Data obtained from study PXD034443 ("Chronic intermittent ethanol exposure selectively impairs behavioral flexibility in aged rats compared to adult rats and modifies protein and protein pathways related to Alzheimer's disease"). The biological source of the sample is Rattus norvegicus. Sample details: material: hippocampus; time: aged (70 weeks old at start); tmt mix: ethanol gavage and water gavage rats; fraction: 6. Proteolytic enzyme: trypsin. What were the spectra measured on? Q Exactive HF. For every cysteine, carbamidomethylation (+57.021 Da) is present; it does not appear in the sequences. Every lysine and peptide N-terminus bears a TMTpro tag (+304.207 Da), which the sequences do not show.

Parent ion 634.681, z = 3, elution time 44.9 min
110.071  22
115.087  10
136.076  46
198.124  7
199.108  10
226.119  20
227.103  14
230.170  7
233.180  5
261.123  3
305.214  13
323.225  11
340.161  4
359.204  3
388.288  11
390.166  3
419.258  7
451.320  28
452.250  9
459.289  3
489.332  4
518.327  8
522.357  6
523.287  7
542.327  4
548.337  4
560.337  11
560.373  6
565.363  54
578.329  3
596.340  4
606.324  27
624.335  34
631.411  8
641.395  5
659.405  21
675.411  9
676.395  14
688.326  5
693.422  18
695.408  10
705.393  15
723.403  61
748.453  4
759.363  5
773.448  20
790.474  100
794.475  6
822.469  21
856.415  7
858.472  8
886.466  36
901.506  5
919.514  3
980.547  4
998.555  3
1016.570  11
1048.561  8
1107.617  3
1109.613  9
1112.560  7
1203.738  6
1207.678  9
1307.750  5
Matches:
#1 M(ox)ATVYPEPQNK: 0.99
Mods: oxidation on M1; Molecular formula: C72[13C]14H138N16[15N]4O25S; Theoretical neutral mass: 1901.0214 Da; Matched intensity: 79%; Bonds covered: 10 of 10; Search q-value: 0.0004; Protein match: NADP-dependent malic enzyme (Me1, P13697); Residues: 526-536; Species: Rattus norvegicus; Measured neutral mass: 1901.021 Da
Assignments: 451.320: y1, 565.363: y2, 693.422: y3, 790.474: y4, 919.514: y5, 1016.570: y6, 452.250: b1, 523.287: b2, 624.335: b3, 723.403: b4, 886.466: b5, 1112.560: b7, 548.337: y2-NH3, 675.411: y3-H2O, 676.395: y3-NH3, 773.448: y4-NH3, 901.506: y5-H2O, 998.555: y6-H2O, 459.289: b2-CH4SO, 560.337: b3-CH4SO, 606.324: b3-H2O, 659.405: b4-CH4SO, 705.393: b4-H2O, 822.469: b5-CH4SO, 1048.561: b7-CH4SO, 596.340: a3, 695.408: a4, 858.472: a5, 198.124: int PQ-CO, 199.108: int PE-CO, 226.119: int PQ, 227.103: int PE, 261.123: int YP, 340.161: int PQN, 390.166: int YPE, 136.076: immonium Y, 305.214: tag ion